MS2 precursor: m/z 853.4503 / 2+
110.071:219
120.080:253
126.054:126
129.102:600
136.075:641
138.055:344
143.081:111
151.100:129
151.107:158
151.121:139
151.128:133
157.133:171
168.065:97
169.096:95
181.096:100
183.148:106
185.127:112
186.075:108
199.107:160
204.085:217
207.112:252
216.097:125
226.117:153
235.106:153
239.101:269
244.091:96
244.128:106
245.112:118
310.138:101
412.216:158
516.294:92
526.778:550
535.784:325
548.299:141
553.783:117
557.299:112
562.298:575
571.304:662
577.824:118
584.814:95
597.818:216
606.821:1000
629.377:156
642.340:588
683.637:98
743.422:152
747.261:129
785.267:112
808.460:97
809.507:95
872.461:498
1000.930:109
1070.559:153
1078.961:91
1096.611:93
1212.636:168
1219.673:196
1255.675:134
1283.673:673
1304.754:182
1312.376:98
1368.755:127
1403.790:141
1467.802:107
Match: VM[Oxidation]RIINEPTAAAIAYG, 0.99
PTMs: oxidation on M2
Monoisotopic mass: 1704.8869 Da
Share of listed intensity explained: 67%
Bond coverage: 10 of 15
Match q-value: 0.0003
Order taken from the database: V1-I4, P8-T9, Y15-G16
Fragment ions:
Imm-Y 136.075
AA internal 143.081
AI-CO internal 157.133
PT-H2O internal 181.096
AI internal 185.127
PT internal 199.107
AY-CO internal 207.112
NE-CO internal 216.097
TAA-H2O internal 226.117
AY internal 235.106
y2 239.101
NE internal 244.091
TAA internal 244.128
y3 310.138
PTAAA internal 412.216
b4 516.294
b9-H2O++ 526.778
b9++ 535.784
b10-H2O++ 562.298
b10++ 571.304
b11-H2O++ 597.818
b11++ 606.821
b5 629.377
b12++ 642.340
b6 743.422
b7-CH4SO 808.460
b7 872.461
b9 1070.559
b11 1212.636
b12-CH4SO 1219.673
a12 1255.675
b12 1283.673
b14-CH4SO 1403.790
b14 1467.802

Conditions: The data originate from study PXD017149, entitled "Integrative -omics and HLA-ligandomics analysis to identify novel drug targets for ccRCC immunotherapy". Organism(s): Homo sapiens. The sample: material: tumor tissue; clinical group: clear cell renal cell carcinoma; extract: HLA class II peptides (Tü39 and L243 immunoprecipitation). The peptides went into the measurement without being digested by a protease. Spectra were recorded on LTQ Orbitrap using HCD fragmentation.